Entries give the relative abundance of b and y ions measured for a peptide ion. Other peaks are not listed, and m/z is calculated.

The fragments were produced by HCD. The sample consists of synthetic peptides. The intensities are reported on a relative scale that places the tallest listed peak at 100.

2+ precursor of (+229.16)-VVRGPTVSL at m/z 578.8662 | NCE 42
132.1019, 52.2 = y1
219.1339, 100.0 = y2
318.2024, 4.3 = y3
321.2184, 21.7 = b4(2+)
329.2386, 89.1 = b1
420.2687, 65.2 = b6(2+)
428.3070, 78.3 = b2
469.8029, 32.6 = b7(2+)
513.3189, 60.9 = b8(2+)
516.3028, 8.7 = y5
573.3243, 6.5 = y6
584.4081, 23.9 = b3
641.4296, 6.5 = b4
729.4254, 13.0 = y7
828.4938, 41.3 = y8
839.5300, 26.1 = b6
938.5984, 6.5 = b7
1025.6305, 6.5 = b8

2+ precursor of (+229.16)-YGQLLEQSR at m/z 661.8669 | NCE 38
175.1190, 61.0 = y1
262.1510, 16.0 = y2
390.2096, 62.0 = y3
393.2336, 41.0 = b1
450.2550, 22.0 = b2
519.2521, 14.0 = y4
578.3136, 95.0 = b3
632.3362, 21.0 = y5
691.3976, 100.0 = b4
745.4203, 18.0 = y6
804.4817, 51.0 = b5
873.4789, 10.0 = y7
930.5003, 54.0 = y8
933.5243, 47.0 = b6
1061.5829, 11.0 = b7

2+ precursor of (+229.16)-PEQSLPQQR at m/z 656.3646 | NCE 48
175.1190, 100.0 = y1
303.1775, 17.0 = y2
431.2361, 4.0 = y3
456.2656, 49.0 = b2
528.2889, 50.0 = y4
584.3242, 68.0 = b3
641.3729, 12.0 = y5
671.3562, 84.0 = b4
728.4050, 8.0 = y6
784.4402, 24.0 = b5
856.4636, 15.0 = y7
1137.6101, 12.0 = b8

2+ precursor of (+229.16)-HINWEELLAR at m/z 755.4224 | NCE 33
175.1190, 61.0 = y1
246.1561, 14.0 = y2
359.2401, 6.0 = y3
367.2291, 100.0 = b1
455.2426, 19.0 = b5(2+)
472.3242, 45.0 = y4
480.3132, 44.0 = b2
519.7639, 94.0 = b6(2+)
576.3060, 41.0 = b7(2+)
594.3561, 26.0 = b3
601.3668, 35.0 = y5
632.8480, 5.0 = b8(2+)
730.4094, 16.0 = y6
780.4354, 13.0 = b4
909.4780, 25.0 = b5
916.4887, 16.0 = y7
1030.5316, 64.0 = y8
1038.5206, 40.0 = b6
1143.6157, 76.0 = y9
1151.6046, 24.0 = b7
1264.6887, 17.0 = b8
1335.7258, 25.0 = b9

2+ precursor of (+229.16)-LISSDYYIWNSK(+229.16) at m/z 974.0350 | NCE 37
343.2543, 100.0 = b1
376.2757, 45.0 = y1
456.3383, 47.0 = b2
463.3078, 37.0 = y2
543.3704, 16.0 = b3
577.3507, 34.0 = y3
630.4024, 7.0 = b4
745.4293, 77.0 = b5
763.4300, 55.0 = y4
876.5141, 21.0 = y5
908.4927, 44.0 = b6
1039.5774, 11.0 = y6
1071.5560, 53.0 = b7
1184.6400, 30.0 = b8
1202.6407, 17.0 = y7
1317.6677, 4.0 = y8
1370.7194, 6.0 = b9
1404.6997, 5.0 = y9
1484.7623, 5.0 = b10
1491.7317, 12.0 = y10
1571.7943, 2.0 = b11
1604.8158, 7.0 = y11

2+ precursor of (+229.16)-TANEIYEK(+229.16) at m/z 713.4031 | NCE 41
331.2179, 45.0 = b1
376.2757, 69.0 = y1
402.2550, 33.0 = b2
505.3183, 30.0 = y2
516.2979, 37.0 = b3
645.3405, 100.0 = b4
668.3817, 56.0 = y3
758.4246, 47.0 = b5
781.4657, 33.0 = y4
921.4879, 28.0 = b6
1024.5513, 7.0 = y6
1050.5305, 22.0 = b7
1095.5884, 20.0 = y7

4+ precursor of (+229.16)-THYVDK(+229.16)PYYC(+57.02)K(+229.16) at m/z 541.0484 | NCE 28
234.6420, 9.0 = b2(2+)
268.6568, 8.0 = y2(2+)
316.1737, 54.0 = b3(2+)
331.2179, 4.0 = b1
350.1885, 9.0 = y3(2+)
365.7079, 19.0 = b4(2+)
376.2757, 34.0 = y1
401.5693, 100.0 = b6(3+)
423.2214, 33.0 = b5(2+)
433.9202, 17.0 = b7(3+)
468.2768, 78.0 = b2
480.2466, 46.0 = y5(2+)
488.2747, 48.0 = b8(3+)
536.3064, 66.0 = y2
542.6291, 21.0 = b9(3+)
565.3057, 4.0 = y9(3+)
601.8503, 81.0 = b6(2+)
631.3401, 14.0 = b3
658.8755, 37.0 = y6(2+)
699.3697, 44.0 = y3
716.3890, 72.0 = y7(2+)
731.9084, 23.0 = b8(2+)
765.9232, 46.0 = y8(2+)
813.4401, 6.0 = b9(2+)
845.4355, 7.0 = b5
847.4548, 6.0 = y9(2+)
862.4330, 12.0 = y4
959.4858, 25.0 = y5

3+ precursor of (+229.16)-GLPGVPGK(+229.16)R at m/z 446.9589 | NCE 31
175.1190, 31.0 = y1
266.6920, 2.0 = y2(2+)
287.1917, 11.0 = b1
343.7292, 51.0 = y4(2+)
400.2757, 39.0 = b2
421.7741, 2.0 = y6(2+)
470.3005, 59.0 = y7(2+)
497.3285, 3.0 = b3
526.8425, 8.0 = y8(2+)
554.3500, 100.0 = b4
582.8789, 36.0 = b8(2+)
653.4184, 48.0 = b5
686.4510, 26.0 = y4
842.5410, 2.0 = y6
939.5937, 10.0 = y7

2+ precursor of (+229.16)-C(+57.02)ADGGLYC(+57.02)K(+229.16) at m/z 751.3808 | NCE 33
376.2757, 22.0 = y1
390.2009, 32.0 = b1
461.2380, 5.0 = b2
536.3064, 29.0 = y2
576.2649, 100.0 = b3
690.3079, 18.0 = b5
699.3697, 26.0 = y3
803.3919, 26.0 = b6
812.4538, 7.0 = y4
926.4967, 94.0 = y6
966.4553, 24.0 = b7
1041.5237, 15.0 = y7
1112.5608, 24.0 = y8
1126.4858, 6.0 = b8

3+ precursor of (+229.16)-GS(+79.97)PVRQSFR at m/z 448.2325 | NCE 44
175.1190, 100.0 = y1
287.1917, 37.0 = b1
322.1874, 16.0 = y2
347.1932, 8.0 = y5(2+)
396.7274, 4.0 = y6(2+)
403.7098, 3.0 = b5(2+)
409.2194, 37.0 = y3
445.2538, 32.0 = y7(2+)
454.1900, 5.0 = b2
537.2780, 47.0 = y4

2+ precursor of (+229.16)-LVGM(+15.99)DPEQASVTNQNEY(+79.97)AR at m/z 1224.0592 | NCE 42
175.1190, 22.0 = y1
246.1561, 7.0 = y2
343.2543, 100.0 = b1
442.3227, 40.0 = b2
489.1857, 14.0 = y3
499.3441, 29.0 = b3
618.2283, 5.0 = y4
646.3796, 2.0 = b4
732.2712, 7.0 = y5
761.4065, 9.0 = b5
974.3727, 4.0 = y7
1075.4204, 6.0 = y8
1174.4889, 3.0 = y9
1261.5209, 4.0 = y10
1332.5580, 2.0 = y11
1686.7119, 7.0 = y14

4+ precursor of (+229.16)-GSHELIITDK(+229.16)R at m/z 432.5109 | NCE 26
175.1190, 3.0 = y1
256.1450, 24.0 = b3(2+)
266.6920, 100.0 = y2(2+)
320.6662, 47.0 = b4(2+)
324.2055, 1.0 = y3(2+)
374.2237, 5.0 = b2
374.7294, 6.0 = y4(2+)
377.2083, 34.0 = b5(2+)
431.2714, 25.0 = y5(2+)
433.7503, 17.0 = b6(2+)
487.8134, 42.0 = y6(2+)
490.2923, 3.0 = b7(2+)
511.2826, 16.0 = b3
518.3082, 1.0 = b10(3+)
544.3555, 49.0 = y7(2+)
598.3297, 15.0 = b9(2+)
608.8768, 26.0 = y8(2+)
640.3252, 6.0 = b4
753.4092, 4.0 = b5
866.4933, 2.0 = b6